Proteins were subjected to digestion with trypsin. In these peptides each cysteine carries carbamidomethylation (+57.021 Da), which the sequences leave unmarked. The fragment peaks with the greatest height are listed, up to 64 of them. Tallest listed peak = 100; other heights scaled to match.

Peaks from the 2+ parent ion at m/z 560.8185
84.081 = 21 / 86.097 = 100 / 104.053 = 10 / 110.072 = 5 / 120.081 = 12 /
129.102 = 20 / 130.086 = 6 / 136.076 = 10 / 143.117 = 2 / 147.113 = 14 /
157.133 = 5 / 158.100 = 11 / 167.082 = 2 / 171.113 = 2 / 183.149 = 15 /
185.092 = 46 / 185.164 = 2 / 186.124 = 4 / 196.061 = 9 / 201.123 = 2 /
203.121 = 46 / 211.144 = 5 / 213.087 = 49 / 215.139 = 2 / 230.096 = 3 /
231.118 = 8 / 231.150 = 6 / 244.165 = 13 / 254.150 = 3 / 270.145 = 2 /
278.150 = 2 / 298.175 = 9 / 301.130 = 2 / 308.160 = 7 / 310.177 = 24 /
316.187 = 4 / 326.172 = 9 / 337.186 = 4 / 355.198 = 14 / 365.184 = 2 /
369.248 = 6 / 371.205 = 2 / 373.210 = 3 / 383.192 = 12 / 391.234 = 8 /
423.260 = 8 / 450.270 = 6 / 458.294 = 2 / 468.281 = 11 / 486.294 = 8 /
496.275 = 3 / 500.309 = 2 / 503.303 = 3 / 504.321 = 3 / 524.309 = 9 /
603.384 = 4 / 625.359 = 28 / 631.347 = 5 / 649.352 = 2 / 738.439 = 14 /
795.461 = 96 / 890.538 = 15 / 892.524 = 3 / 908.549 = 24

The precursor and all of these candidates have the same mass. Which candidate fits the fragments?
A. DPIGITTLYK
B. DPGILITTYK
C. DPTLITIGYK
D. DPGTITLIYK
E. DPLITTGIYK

Selected: A, DPIGITTLYK. The b and y ion matches total 13 for A, 9 for B, 5 for C, 6 for D and 8 for E.

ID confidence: secure
Explained peaks: imm(K-NH3) at 84.08, imm(L/I) at 86.10, y1-H2O at 129.10, y1-NH3 at 130.09, imm(Y) at 136.08, internal-IG-CO at 143.12, y1 at 147.11, internal-IG at 171.11, internal-PI-CO at 183.15, a2 at 185.09, internal-PI at 211.14, b2 at 213.09, internal-IT at 215.14, a3 at 298.18, b3-H2O at 308.16, y2 at 310.18, internal-ITT at 316.19, b3 at 326.17, a4 at 355.20, b4-H2O at 365.18, internal-GITT at 373.21, b4 at 383.19, y3 at 423.26, a5 at 468.28, b5 at 496.28, y9++ at 503.30, y4 at 524.31, y5 at 625.36, y6 at 738.44, y7 at 795.46, y8-H2O at 890.54, y8 at 908.55